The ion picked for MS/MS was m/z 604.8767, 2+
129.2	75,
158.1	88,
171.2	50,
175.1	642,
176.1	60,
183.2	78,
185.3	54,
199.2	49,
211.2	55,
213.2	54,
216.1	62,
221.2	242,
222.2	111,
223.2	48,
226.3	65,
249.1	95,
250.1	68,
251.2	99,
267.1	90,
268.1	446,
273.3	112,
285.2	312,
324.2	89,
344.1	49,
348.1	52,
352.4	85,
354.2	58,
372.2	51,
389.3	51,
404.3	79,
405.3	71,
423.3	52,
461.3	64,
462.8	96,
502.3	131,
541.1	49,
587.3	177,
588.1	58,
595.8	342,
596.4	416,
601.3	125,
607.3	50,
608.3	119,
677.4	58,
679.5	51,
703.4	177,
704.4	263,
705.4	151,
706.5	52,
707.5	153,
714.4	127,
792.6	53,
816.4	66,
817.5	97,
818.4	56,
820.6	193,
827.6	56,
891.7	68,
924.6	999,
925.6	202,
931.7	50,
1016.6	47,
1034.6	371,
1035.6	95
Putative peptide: QRPLLVLVDR (prob. 0.99)
Chemical formula: C54H97N17O14
Theoretical neutral mass: 1207.7401 Da
Mass error: -1.0 ppm
Explained intensity: 57%
Cleavages seen: 7 of 9
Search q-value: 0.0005
Protein match: Sec1 family domain-containing protein 1 (SCFD1, Q8WVM8)
Residues: 254-263
Taxon: Homo sapiens
Neutral mass: 1207.739 Da
Specificity: one end was not made by the enzyme
Fragment annotation:
175.1 y1
389.3 y3
502.3 y4
601.3 y5
714.4 y6
827.6 y7
924.6 y8
462.8 y8++
285.2 b2
608.3 b5
707.5 b6
820.6 b7
1034.6 b9
158.1 y1-NH3
372.2 y3-NH3
267.1 b2-H2O
268.1 b2-NH3
1016.6 b9-H2O
354.2 a3
679.5 a6
891.7 a8
595.8 prec-H2O++
925.6 y8 iso1
1035.6 b9 iso1

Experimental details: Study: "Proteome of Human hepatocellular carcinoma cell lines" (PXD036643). organism=Homo sapiens. Proteomic profiling of nine commonly used hepatocellular carcinoma cell lines, with each cell line's digest fractionated by high-pH reversed-phase chromatography into six fractions and analysed by data-dependent LC-MS/MS. The aim is a proteome overview of the cell lines and a spectral library for DIA quantification. The runs here are the six fractions of one replicate of the HCCLM3 cell line. Experimental condition: run type: fraction series; strain: HCCLM3; material: cultured cells; health: hepatocellular carcinoma; medium: DMEM with 10% fetal bovine serum; extract: whole-cell lysate tryptic peptides, high-pH reversed-phase fractionated; fraction: 6. Proteolysis: trypsin. Instrument: Q Exactive HF; fragmentation: HCD. Fragment masses are of low resolution, good to about 0.5 m/z.